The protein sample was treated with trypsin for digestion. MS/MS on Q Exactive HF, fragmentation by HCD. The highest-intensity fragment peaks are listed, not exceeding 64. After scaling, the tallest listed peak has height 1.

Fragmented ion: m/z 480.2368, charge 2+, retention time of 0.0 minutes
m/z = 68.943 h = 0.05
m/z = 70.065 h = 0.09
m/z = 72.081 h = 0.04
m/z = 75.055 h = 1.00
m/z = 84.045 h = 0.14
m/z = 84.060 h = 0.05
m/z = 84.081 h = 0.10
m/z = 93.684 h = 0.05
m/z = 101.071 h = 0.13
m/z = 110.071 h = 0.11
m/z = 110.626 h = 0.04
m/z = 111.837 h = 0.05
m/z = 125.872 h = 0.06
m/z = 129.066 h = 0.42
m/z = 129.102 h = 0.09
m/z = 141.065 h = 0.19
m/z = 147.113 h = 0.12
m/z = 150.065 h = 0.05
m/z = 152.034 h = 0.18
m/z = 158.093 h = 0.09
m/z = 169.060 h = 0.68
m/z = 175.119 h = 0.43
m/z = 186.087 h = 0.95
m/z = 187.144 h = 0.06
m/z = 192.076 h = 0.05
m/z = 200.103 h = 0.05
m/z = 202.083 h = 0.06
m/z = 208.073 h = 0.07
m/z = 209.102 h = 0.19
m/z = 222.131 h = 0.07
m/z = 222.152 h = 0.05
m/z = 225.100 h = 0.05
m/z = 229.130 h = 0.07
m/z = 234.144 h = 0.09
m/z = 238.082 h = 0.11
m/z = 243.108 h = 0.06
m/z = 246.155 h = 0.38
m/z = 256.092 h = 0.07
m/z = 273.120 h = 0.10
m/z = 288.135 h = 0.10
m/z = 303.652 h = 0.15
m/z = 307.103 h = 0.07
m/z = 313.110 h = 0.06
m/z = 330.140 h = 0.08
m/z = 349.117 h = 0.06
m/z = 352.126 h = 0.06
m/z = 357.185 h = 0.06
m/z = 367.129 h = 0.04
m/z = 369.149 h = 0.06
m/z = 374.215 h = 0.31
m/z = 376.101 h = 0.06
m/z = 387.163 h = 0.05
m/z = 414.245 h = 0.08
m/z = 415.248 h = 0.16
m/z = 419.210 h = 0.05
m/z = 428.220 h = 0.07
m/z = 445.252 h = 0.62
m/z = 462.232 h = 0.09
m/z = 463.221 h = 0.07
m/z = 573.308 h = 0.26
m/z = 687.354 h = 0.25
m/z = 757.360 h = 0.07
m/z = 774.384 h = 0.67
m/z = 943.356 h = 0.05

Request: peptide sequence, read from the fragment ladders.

The precursor appears at m/z 480.2368 with charge 2+; its neutral mass is 958.459 Da.

For the y series, read from the C-terminus and start from water plus a proton (19.018):
y1 175.119: +156.101 = R
y2 246.155: +71.036 = A
y3 374.215: +128.060 = Q
y4 445.252: +71.037 = A
y5 573.308: +128.056 = Q
y6 687.354: +114.046 = N
y7 774.384: +87.030 = S
The whole peptide (MH+) lies 185.08 above the last y ion, matching a gap that could be A + N, or G + Q

Beginning at a proton (1.007), read the b ions from the N-terminus:
b2 186.087: +185.080 = a gap that could be A + N, or G + Q
b3 273.120: +87.033 = S
b4 387.163: +114.043 = N

Partial sequence: (185.080 Da)SNQAQAR.

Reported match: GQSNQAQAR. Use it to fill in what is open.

The gap of 185.080 is GQ, calculated 185.080.
Total: 958.458 Da calculated, 958.459 Da from the precursor.

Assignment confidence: 99%
Peak annotations:
ion	m/z
immonium Q-NH3	84.045
immonium Q	101.071
a2	158.093
b2-NH3	169.060
y1	175.119
b2	186.087
int QA	200.103
int SN	202.083
y2-NH3	229.130
int NQ	243.108
y2	246.155
b3-NH3	256.092
b3	273.120
int QSN	330.140
y3-NH3	357.185
b4-H2O	369.149
y3	374.215
b4	387.163
y4-NH3	428.220
y4	445.252
y5	573.308
y6	687.354
y7-NH3	757.360
y7	774.384